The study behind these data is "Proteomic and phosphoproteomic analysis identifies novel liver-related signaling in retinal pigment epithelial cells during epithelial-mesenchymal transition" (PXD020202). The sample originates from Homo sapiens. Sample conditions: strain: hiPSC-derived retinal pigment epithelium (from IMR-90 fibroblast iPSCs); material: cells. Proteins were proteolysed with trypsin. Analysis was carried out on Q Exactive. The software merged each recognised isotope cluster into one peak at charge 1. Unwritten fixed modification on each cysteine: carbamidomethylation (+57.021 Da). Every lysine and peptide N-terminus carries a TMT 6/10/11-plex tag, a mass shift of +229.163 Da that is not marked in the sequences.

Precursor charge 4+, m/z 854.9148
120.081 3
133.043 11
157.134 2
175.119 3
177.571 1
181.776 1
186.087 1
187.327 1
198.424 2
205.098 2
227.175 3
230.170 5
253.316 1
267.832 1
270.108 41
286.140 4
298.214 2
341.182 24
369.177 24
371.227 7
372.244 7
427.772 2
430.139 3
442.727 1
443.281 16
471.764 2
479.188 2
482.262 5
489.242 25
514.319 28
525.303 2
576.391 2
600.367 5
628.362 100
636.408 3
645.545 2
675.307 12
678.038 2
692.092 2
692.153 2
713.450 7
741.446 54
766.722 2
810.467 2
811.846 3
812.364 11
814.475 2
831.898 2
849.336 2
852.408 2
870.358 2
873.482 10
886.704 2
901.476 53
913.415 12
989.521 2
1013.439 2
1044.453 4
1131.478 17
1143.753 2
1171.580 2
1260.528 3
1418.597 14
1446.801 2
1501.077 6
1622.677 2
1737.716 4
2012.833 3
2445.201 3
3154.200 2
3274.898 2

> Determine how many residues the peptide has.
Number of residues: 31.

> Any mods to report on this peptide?
Modifications to report: none.

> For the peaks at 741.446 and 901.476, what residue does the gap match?
Observed 160.030, residue mass 160.031, matched to cysteine (C) with carbamidomethylation.

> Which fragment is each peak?
175.119 y1 +R | 489.242 y4 +AQD | 675.307 y6 +AD | 812.364 y7 +H | 913.415 y8 +T | 1044.453 y9 +M | 1131.478 y10 +S | 1260.528 y11 +E | 1418.597 y13 +GT | 1622.677 y15 +GF | 811.846 y15 2+ | 1737.716 y16 +D | 372.244 b2 +AA | 443.281 b3 +A | 514.319 b4 +A | 628.362 b5 +N | 741.446 b6 +L | 901.476 b7 +C | 600.367 a5 | 713.450 a6 | 873.482 a7 | 186.087 int AN | 205.098 int GF | 227.175 int IL | 270.108 int PGD | 286.140 int IDG | 298.214 int ILA | 369.177 int PGDV | 430.139 int CPGD | 482.262 int PGDVI | 120.081 immonium F | 133.043 immonium C(cam) | 230.170 intact tag

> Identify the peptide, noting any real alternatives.
AAAANLCPGDVILAIDGFGTESMTHADAQDR (99%)

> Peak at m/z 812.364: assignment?
Peak m/z 812.364 -> y7: the last 7 residues (HADAQDR), charge 1+.

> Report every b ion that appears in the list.
b2, b3, b4, b5, b6 and b7.

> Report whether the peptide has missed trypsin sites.
Missed sites: 0.

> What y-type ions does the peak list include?
y1, y4, y6, y7, y8, y9, y10, y11, y13, y15 and y16.